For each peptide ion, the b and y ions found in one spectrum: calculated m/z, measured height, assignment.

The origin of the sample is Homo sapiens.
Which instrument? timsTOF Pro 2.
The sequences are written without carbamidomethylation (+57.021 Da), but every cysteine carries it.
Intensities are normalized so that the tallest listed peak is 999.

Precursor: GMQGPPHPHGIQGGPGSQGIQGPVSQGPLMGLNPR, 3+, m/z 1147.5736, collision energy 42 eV
683.369 999 y13 2+
687.361 459 y6
705.314 340 b7
945.955 940 b20 2+
954.519 81 y9
1136.556 377 b24 2+
1169.609 414 y11
1180.072 414 b25 2+
1422.752 370 y14

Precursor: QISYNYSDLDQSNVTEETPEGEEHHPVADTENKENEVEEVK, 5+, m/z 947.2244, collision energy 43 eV
375.224 999 y3
606.288 318 b5
769.352 837 b6
856.384 437 b7
915.442 696 y16 2+
971.411 925 b8
975.463 511 y8
1052.501 496 y18 2+
1199.521 222 b10
1210.054 881 y21 2+
1217.601 466 y10
1323.102 785 y23 2+
1373.626 644 y24 2+
1438.147 710 y25 2+
1502.668 326 y26 2+

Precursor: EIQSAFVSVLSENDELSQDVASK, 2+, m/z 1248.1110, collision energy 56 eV
305.182 841 y3
371.193 999 b3
404.250 604 y4
519.277 424 y5
676.330 597 b6
734.368 639 y7
775.398 834 b7
862.430 72 b8
961.499 453 b9
1161.615 410 b11
1205.564 467 y11
1421.639 417 y13
1633.792 525 y15

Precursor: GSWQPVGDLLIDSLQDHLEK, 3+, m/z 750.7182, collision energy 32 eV
331.140 109 b3
459.199 162 b4
556.251 65 b5
769.384 203 y6
798.417 134 y14 2+
847.952 165 y15 2+
882.468 166 y7
896.478 999 y16 2+
1084.527 98 y9
1197.611 270 y10

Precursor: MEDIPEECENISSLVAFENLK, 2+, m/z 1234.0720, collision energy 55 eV
376.117 575 b3
489.201 999 b4
503.282 406 y4
650.351 212 y5
721.388 285 y6
820.456 357 y7
844.339 430 b7
933.540 309 y8
1020.572 357 y9
1107.604 612 y10
1334.731 515 y12

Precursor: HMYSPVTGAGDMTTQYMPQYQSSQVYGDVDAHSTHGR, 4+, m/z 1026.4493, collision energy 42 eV
519.202 999 b4
715.323 784 b6
816.371 488 b7
944.429 429 b9
1116.478 829 b11
1116.507 562 y20 2+
1314.582 444 y12
1327.588 733 y23 2+
1348.566 67 b13

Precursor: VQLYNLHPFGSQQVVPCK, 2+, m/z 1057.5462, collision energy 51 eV
404.196 999 y3
618.325 526 b5
868.468 360 b7
1246.625 225 y11
1383.684 194 y12
1384.701 203 b12
1611.828 243 b14

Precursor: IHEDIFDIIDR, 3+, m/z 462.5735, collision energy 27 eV
251.150 218 b2
380.193 443 b3
403.230 553 y3
495.220 642 b4
516.314 202 y4
608.304 363 b5
631.341 999 y5
755.372 250 b6
778.409 241 y6
870.399 305 b7

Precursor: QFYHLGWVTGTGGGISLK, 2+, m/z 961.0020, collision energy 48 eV
347.229 607 y3
439.198 588 b3
576.257 693 b4
631.377 472 y7
689.341 711 b5
732.425 668 y8
746.362 515 b6
789.446 552 y9
890.494 233 y10
932.441 711 b7
989.563 405 y11
1175.642 999 y12
1189.579 680 b10
1232.663 135 y13

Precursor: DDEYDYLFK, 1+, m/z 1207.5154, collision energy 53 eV
407.265 321 y3
523.167 476 b4
570.329 554 y4
638.194 424 b5
685.356 699 y5
801.257 999 b6
914.341 419 b7
977.461 471 y7
1061.410 280 b8
1092.488 104 y8

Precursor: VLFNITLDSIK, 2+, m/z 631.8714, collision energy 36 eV
213.160 510 b2
347.229 523 y3
360.228 292 b3
462.256 310 y4
474.271 471 b4
575.340 999 y5
587.355 297 b5
676.388 829 y6
789.472 816 y7
801.487 253 b7
903.515 772 y8
1050.583 523 y9
1163.667 249 y10

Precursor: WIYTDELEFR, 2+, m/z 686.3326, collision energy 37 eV
322.187 999 y2
564.314 528 y4
693.357 636 y5
808.351 668 b6
808.384 331 y6
909.431 407 y7
1072.495 623 y8
1185.579 267 y9